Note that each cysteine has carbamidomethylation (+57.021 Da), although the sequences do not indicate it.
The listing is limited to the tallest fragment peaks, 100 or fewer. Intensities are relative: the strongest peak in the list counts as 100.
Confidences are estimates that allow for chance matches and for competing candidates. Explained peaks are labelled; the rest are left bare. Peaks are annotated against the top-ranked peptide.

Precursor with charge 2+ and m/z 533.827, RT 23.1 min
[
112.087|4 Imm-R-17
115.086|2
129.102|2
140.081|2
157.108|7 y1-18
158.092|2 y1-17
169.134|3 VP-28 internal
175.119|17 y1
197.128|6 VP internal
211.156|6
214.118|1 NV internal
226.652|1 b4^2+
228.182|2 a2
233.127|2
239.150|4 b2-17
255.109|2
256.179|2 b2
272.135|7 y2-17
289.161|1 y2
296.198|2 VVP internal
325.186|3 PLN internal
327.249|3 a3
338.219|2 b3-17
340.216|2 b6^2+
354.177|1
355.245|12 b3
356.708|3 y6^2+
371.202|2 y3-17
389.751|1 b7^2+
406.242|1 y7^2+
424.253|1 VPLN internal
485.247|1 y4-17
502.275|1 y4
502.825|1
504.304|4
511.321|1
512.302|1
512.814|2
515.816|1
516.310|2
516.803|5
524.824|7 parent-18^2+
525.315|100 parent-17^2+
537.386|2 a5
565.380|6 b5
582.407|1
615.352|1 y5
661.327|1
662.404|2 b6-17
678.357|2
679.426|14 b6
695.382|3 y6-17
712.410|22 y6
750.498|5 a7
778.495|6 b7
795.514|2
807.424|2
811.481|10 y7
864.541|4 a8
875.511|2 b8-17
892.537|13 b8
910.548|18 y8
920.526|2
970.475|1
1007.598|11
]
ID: RVVPLNVNR
Probability correct: 0.99
Chemical formula: C46H83N17O12 | Share of listed intensity explained: 85% | Cleavages seen: 8 of 8 | Order not fixed by the main ion series: none

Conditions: Sample conditions: run type: standard. MS2 fragmentation method: HCD. The peptides are synthetic standards.